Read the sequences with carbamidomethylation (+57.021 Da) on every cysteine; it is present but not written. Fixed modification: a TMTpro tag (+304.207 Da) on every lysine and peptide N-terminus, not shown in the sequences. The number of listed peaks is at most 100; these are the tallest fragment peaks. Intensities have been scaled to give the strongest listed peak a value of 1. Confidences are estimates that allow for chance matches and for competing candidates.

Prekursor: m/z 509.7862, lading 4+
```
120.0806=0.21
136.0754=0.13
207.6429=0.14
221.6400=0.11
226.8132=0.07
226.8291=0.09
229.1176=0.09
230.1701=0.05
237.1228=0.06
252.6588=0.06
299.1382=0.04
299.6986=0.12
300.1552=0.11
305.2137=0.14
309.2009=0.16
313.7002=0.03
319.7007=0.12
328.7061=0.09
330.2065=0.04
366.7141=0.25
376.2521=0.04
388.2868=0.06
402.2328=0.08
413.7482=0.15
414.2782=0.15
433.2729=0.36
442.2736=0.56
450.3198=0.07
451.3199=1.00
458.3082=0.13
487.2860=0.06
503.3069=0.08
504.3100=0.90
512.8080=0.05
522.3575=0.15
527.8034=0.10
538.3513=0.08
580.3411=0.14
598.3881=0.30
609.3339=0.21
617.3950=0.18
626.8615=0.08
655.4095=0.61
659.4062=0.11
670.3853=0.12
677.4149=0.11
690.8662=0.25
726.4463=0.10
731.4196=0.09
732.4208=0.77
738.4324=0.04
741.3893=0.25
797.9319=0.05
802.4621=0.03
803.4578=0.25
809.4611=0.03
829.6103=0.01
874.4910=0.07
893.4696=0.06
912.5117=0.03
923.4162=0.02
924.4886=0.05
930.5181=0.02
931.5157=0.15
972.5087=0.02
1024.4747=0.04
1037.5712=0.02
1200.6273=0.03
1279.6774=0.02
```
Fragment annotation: 458.3082 -> y4, 670.3853 -> y6 +PD, 413.7482 -> y7++ +R, 527.8034 -> y9++ +LD, 609.3339 -> y10++ +Y, 690.8662 -> y11++ +Y, 741.3893 -> y12++ +T, 797.9319 -> y13++ +I, 442.2736 -> b1 +H, 221.6400 -> b1++, 328.7061 -> b3++ +IT, 931.5157 -> b13++, 809.4611 -> y7-NH3, 924.4886 -> y8-NH3, 1037.5712 -> y9-NH3, 1200.6273 -> y10-NH3, 319.7007 -> b3-H2O++, 414.2782 -> a1, 136.0754 -> Y immonium, 305.2137 -> tag ion
Candidates:
1. HITYYLDRPDVLAR (99%)
PTMs: only the fixed ones | Formula: C87[13C]7H147N23[15N]2O25 | Calculated mass: 2035.1175 Da | Cleavages seen: 9 of 13 | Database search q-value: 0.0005

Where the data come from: Digestion enzyme: trypsin. Measured on Orbitrap Fusion Lumos.